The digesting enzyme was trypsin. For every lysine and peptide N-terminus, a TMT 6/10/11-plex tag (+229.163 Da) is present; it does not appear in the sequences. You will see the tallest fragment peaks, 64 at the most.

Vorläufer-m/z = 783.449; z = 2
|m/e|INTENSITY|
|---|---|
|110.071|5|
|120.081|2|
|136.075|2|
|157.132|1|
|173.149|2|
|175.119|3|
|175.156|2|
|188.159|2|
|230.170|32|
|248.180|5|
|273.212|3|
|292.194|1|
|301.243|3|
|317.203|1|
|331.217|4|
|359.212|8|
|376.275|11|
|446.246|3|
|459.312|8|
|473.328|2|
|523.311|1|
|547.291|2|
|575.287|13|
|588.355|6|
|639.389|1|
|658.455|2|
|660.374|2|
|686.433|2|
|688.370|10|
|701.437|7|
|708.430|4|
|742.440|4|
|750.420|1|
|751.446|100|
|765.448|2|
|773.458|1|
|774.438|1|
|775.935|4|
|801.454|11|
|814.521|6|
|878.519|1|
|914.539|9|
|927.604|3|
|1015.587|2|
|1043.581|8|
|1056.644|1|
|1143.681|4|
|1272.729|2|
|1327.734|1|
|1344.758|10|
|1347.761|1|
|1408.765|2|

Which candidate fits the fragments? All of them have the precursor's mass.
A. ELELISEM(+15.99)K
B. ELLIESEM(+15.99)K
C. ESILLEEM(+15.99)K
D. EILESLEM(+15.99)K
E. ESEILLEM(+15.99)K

Which one? E, ESEILLEM(+15.99)K. The matched b and y ions number 5 for A, 5 for B, 6 for C, 7 for D and 10 for E.

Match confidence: 99%
Peaks accounted for: 230.170 -> tag ion | 331.217 -> a1 | 359.212 -> b1 | 376.275 -> y1 | 446.246 -> b2 | 459.312 -> y2-CH4SO | 523.311 -> y2 | 547.291 -> a3 | 575.287 -> b3 | 588.355 -> y3-CH4SO | 660.374 -> a4 | 688.370 -> b4 | 701.437 -> y4-CH4SO | 751.446 -> p-CH4SO++ | 773.458 -> a5 | 774.438 -> p-H2O++ | 801.454 -> b5 | 814.521 -> y5-CH4SO | 878.519 -> y5 | 914.539 -> b6 | 927.604 -> y6-CH4SO | 1015.587 -> a7 | 1043.581 -> b7 | 1056.644 -> y7-CH4SO | 1143.681 -> y8-CH4SO